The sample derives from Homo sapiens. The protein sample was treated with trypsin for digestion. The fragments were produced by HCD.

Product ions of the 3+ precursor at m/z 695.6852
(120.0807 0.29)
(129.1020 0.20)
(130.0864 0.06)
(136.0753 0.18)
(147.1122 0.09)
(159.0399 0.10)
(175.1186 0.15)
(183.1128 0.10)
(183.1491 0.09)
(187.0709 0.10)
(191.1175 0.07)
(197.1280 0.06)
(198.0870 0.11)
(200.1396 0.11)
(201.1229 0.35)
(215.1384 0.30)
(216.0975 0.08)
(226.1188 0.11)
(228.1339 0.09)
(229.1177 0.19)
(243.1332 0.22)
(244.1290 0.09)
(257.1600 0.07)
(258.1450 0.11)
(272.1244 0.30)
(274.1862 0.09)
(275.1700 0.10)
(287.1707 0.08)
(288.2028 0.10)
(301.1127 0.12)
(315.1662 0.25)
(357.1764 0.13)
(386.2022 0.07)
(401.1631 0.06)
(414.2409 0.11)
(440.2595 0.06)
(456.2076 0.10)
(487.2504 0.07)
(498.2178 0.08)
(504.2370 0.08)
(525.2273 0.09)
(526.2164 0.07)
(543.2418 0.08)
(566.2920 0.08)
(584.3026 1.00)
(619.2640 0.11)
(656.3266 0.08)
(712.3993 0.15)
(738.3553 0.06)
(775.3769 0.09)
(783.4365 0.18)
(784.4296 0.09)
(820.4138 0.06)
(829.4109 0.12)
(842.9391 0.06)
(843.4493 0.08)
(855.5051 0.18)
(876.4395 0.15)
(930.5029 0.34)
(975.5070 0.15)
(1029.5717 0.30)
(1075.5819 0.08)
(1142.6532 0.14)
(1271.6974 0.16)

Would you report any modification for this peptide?
The answer is yes: carbamylation on the N-terminus.

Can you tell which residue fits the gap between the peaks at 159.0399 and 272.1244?
Subtraction gives 113.0845, which matches the residue mass of leucine or isoleucine (L/I) (113.0841).

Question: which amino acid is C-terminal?
Residue: lysine (K).

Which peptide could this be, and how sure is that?
[+43.0058]-DLEGENIEIVFAKPPDQK [99%]

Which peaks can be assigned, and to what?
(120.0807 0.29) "imm(F)"
(129.1020 0.20) "y1-H2O"
(130.0864 0.06) "y1-NH3"
(136.0753 0.18) "?"
(147.1122 0.09) "y1"
(159.0399 0.10) "b1"
(175.1186 0.15) "?"
(183.1128 0.10) "?"
(183.1491 0.09) "?"
(187.0709 0.10) "EG internal"
(191.1175 0.07) "?"
(197.1280 0.06) "?"
(198.0870 0.11) "?"
(200.1396 0.11) "AK internal"
(201.1229 0.35) "?"
(215.1384 0.30) "LE-CO internal"
(216.0975 0.08) "?"
(226.1188 0.11) "?"
(228.1339 0.09) "NI internal"
(229.1177 0.19) "?"
(243.1332 0.22) "LE internal"
(244.1290 0.09) "y4++"
(257.1600 0.07) "y2-H2O"
(258.1450 0.11) "y2-NH3"
(272.1244 0.30) "b2"
(274.1862 0.09) "?"
(275.1700 0.10) "y2"
(287.1707 0.08) "?"
(288.2028 0.10) "?"
(301.1127 0.12) "GEN internal"
(315.1662 0.25) "?"
(357.1764 0.13) "ENI internal"
(386.2022 0.07) "?"
(401.1631 0.06) "b3"
(414.2409 0.11) "?"
(440.2595 0.06) "?"
(456.2076 0.10) "?"
(487.2504 0.07) "y4"
(498.2178 0.08) "?"
(504.2370 0.08) "?"
(525.2273 0.09) "?"
(526.2164 0.07) "?"
(543.2418 0.08) "?"
(566.2920 0.08) "y5-H2O"
(584.3026 1.00) "y5"
(619.2640 0.11) "?"
(656.3266 0.08) "?"
(712.3993 0.15) "y6"
(738.3553 0.06) "?"
(775.3769 0.09) "?"
(783.4365 0.18) "y7"
(784.4296 0.09) "?"
(820.4138 0.06) "?"
(829.4109 0.12) "?"
(842.9391 0.06) "y15++"
(843.4493 0.08) "?"
(855.5051 0.18) "?"
(876.4395 0.15) "?"
(930.5029 0.34) "y8"
(975.5070 0.15) "?"
(1029.5717 0.30) "y9"
(1075.5819 0.08) "?"
(1142.6532 0.14) "y10"
(1271.6974 0.16) "y11"